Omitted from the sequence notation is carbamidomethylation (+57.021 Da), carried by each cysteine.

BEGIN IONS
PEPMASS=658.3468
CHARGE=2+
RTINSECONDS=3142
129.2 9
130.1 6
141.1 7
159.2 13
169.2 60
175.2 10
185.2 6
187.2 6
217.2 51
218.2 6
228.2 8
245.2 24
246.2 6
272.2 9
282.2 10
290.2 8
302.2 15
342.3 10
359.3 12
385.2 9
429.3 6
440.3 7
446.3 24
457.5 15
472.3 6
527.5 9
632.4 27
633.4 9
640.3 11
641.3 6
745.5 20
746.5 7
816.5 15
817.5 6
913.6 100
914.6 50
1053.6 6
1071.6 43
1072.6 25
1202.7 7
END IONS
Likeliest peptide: LMGTPALWSPSR [very strong]
Modifications: none; Chemical formula: C59H94N16O16S; Error: +2.7 ppm; Organism: Trypanosoma brucei; Measured neutral mass: 1314.679 Da; Stretches of unproven order: P10-S11
Fragment annotation:
159.2	imm W
175.2	y1
217.2	a2
228.2	b2-NH3
245.2	b2
302.2	b3
342.3	y3-NH3
359.3	y3
385.2	b4-H2O
429.3	y4-NH3
446.3	y4
457.5	y8^2+
472.3	a5
527.5	y10-H2O^2+
632.4	y5
633.4	y5 iso1
745.5	y6
746.5	y6 iso1
816.5	y7
817.5	y7 iso1
913.6	y8
914.6	y8 iso1
1053.6	y10-H2O
1071.6	y10
1072.6	y10 iso1
1202.7	y11

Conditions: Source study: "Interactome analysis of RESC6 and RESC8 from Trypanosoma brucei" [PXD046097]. Taxon: Trypanosoma brucei. Sample conditions: strain: procyclic form 29-13; material: mitochondrial extract; extract: streptavidin pulldown of biotinylated proteins; genotype: RESC6-TurboID, RESC14 RNAi. Proteins were digested with trypsin. Acquisition: HCD on Orbitrap Fusion Lumos. Expect fragment mass errors of up to 0.5 m/z.